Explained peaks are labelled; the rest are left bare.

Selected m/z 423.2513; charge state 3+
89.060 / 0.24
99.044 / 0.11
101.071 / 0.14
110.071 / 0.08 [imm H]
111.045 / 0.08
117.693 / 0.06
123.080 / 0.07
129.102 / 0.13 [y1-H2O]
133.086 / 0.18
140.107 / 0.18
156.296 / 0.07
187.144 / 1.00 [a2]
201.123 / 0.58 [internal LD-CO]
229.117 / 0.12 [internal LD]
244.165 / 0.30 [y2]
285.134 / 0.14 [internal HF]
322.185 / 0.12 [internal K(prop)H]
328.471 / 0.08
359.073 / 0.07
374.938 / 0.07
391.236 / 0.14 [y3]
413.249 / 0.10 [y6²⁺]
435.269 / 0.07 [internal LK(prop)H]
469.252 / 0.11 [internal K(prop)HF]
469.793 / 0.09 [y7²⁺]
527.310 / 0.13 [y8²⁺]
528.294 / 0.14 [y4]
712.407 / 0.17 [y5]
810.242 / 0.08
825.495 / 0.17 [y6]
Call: TLDILK(prop)HFPK
Match confidence: 90%
Could also be: none in contention
Mods: propionylation on K6 | Monoisotopic mass: 1266.7336 Da | Mass error: -1.2 ppm | Intensity explained: 71% | Backbone bonds with an ion: 7 of 9 | Protein: NADH dehydrogenase [ubiquinone] 1 alpha subcomplex subunit 5 (Ndufa5, Q9CPP6) | Location: 31-40 | Protein's organism: Mus musculus | Stretches of unproven order: T1-L2, P9-K10

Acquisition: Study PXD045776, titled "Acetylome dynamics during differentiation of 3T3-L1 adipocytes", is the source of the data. Organism(s): Mus musculus. Sample conditions: strain: 3T3-L1; material: differentiating adipocyte cells; extract: acetyl-lysine peptide immunoaffinity enrichment. For digestion, trypsin was used. The mass spectrometer was Q Exactive HF.